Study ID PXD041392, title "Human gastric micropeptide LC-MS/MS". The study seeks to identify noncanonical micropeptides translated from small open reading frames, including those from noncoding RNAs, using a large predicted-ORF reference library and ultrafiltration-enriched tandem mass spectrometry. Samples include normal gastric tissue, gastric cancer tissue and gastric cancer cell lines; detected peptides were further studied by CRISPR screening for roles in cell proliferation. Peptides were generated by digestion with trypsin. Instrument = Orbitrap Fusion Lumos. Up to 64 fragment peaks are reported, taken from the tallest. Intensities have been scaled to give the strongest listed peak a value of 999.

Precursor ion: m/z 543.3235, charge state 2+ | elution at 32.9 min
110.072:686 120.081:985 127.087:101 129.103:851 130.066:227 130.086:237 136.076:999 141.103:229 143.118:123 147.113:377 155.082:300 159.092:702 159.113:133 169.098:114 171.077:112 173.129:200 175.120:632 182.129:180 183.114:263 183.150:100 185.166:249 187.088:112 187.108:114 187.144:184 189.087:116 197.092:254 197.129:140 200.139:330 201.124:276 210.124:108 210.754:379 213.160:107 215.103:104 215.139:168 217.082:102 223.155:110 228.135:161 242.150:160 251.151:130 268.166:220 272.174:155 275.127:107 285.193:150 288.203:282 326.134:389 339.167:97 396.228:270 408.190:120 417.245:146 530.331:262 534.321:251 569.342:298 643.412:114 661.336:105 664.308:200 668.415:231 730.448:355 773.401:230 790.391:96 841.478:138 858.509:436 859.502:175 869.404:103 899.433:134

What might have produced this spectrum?
QVQSLLELR
Conf.: 99%
Other candidates: none found

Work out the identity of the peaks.
175.120 = y1, 200.139 = a2, 210.124 = b2-18, 228.135 = b2, 288.203 = y2, 339.167 = b3-17, 417.245 = y3, 530.331 = y4, 534.321 = prec-18^2, 643.412 = y5, 730.448 = y6, 841.478 = y7-17, 858.509 = y7